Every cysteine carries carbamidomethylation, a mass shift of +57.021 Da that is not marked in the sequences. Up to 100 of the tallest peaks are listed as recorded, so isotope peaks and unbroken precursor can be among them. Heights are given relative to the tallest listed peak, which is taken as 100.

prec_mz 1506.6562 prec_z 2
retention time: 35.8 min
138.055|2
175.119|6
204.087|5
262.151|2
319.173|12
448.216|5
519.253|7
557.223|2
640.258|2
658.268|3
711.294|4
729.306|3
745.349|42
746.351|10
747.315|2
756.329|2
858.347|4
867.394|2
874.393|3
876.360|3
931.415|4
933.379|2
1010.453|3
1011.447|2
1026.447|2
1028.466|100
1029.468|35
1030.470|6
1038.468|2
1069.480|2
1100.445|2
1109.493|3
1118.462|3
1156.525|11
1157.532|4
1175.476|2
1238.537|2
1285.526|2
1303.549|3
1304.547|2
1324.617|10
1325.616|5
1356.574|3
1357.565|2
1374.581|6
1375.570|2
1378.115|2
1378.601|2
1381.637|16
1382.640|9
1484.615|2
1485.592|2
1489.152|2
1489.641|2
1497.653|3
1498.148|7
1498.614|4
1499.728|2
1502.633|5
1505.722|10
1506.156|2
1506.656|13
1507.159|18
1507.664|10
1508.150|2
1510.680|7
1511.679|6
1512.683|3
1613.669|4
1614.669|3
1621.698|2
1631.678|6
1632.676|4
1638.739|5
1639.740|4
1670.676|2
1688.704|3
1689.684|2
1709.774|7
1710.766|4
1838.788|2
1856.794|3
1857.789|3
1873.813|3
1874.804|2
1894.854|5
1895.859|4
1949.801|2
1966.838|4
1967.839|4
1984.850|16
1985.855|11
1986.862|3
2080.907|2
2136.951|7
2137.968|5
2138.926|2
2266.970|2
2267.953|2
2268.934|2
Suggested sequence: EQSETTAEGGQGQAQEGPAQPGEPEAEGSR
Match confidence: high, 99%
Error: +0.1 ppm | Cleavages seen: 21 of 29 | Taxon: Homo sapiens
Peak annotations: 1028.47 y10; 745.35 y7; 1029.47 y10 iso1; 1507.16 parent 2+ iso1; 1381.64 y14; 1984.85 b20; 1506.66 parent 2+; 319.17 y3; 1985.86 b20 iso1; 1156.53 y11; 1507.66 parent 2+ iso2; 746.35 y7 iso1; 1324.62 y13; 1382.64 y14 iso1; 519.25 y5; 1510.68 y15; 1498.15 parent-NH3 2+; 2136.95 y22; 1709.77 y17; 1631.68 b16; 175.12 y1; 1511.68 y15 iso1; 1030.47 y10 iso2; 1374.58 b14; 2137.97 y22 iso1; 1894.85 y19; 1502.63 b15; 1638.74 y16; 448.22 y4; 1325.62 y13 iso1; 1967.84 b20-H2O iso1; 931.42 y9; 1710.77 y17 iso1; 858.35 b8-H2O; 1157.53 y11 iso1; 1895.86 y19 iso1; 1613.67 b16-H2O; 1632.68 b16 iso1; 1966.84 b20-H2O; 1639.74 y16 iso1; 876.36 b8; 1118.46 b11; 1614.67 b16-H2O iso1; 1356.57 b14-H2O; 1010.45 y10-H2O; 1497.65 parent-H2O 2+; 1856.79 b19; 1303.55 b13; 1857.79 b19 iso1; 1688.70 b17; 729.31 b7-H2O; 1986.86 b20 iso2; 874.39 y8; 658.27 b6-H2O; 1512.68 y15 iso2; 1304.55 b13 iso1; 1378.12 y28 2+; 262.15 y2; 557.22 b5-H2O; 1838.79 b19-H2O; 1100.45 b11-H2O; 933.38 b9; 1285.53 b13-H2O; 1175.48 b12; 2138.93 b22; 747.32 b7; 1621.70 y16-NH3; 1484.62 b15-H2O

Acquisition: The analysed material came from Homo sapiens. The digest was prepared with trypsin. Dissociation method: HCD.